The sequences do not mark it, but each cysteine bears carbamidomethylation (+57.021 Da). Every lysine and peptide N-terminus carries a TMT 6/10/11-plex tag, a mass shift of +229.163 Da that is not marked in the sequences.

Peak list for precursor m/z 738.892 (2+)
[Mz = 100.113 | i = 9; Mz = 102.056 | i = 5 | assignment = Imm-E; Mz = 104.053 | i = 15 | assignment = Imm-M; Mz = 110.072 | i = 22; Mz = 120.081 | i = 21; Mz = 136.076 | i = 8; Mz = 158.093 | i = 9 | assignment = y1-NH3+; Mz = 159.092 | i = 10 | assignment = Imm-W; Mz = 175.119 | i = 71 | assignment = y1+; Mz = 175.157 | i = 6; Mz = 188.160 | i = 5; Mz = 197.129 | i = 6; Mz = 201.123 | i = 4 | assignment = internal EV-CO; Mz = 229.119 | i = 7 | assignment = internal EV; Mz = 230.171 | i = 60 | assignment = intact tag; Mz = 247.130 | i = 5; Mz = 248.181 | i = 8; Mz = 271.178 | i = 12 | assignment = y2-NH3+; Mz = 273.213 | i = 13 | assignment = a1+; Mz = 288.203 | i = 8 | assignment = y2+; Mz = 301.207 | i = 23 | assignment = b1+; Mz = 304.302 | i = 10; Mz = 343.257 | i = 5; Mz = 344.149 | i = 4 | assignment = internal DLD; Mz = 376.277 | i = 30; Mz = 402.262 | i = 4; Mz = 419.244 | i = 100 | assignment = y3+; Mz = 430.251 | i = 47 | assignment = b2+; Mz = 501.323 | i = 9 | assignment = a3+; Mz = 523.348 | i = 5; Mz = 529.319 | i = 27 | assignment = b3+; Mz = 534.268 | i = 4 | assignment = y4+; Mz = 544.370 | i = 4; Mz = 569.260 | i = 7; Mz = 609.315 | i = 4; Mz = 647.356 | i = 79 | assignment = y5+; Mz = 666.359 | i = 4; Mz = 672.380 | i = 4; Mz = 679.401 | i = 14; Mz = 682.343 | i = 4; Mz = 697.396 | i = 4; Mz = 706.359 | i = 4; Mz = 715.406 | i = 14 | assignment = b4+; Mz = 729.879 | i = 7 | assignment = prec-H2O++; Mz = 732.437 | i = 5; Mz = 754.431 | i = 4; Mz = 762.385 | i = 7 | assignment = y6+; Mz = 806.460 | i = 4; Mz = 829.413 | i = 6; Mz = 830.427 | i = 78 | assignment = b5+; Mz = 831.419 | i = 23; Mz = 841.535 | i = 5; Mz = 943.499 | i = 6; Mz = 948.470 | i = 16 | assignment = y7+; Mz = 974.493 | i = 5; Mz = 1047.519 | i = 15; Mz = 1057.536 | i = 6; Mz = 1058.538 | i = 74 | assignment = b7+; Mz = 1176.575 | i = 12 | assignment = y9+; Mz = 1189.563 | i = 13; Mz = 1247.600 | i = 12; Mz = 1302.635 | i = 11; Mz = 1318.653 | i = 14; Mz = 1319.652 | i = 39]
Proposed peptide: AEVWDLDMLR (0.99)
Elemental formula: C63[13C]4H106N15[15N]O19S
Monoisotopic mass: 1475.7645 Da
Matched intensity: 66%
Protein's organism: Rattus norvegicus

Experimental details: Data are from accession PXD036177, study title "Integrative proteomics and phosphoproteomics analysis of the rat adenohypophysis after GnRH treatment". The biological source of the sample is Rattus norvegicus. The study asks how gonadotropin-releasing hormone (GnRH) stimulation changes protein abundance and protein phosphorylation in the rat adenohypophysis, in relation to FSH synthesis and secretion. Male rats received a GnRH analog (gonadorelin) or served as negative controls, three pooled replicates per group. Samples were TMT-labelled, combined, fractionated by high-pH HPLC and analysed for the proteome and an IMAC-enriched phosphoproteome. Sample details: material: adenohypophysis; multiplexed conditions: negative control and GnRH (gonadorelin) treated. Protein digestion was performed with trypsin. Mass spectrometer Q Exactive HF, fragmentation HCD.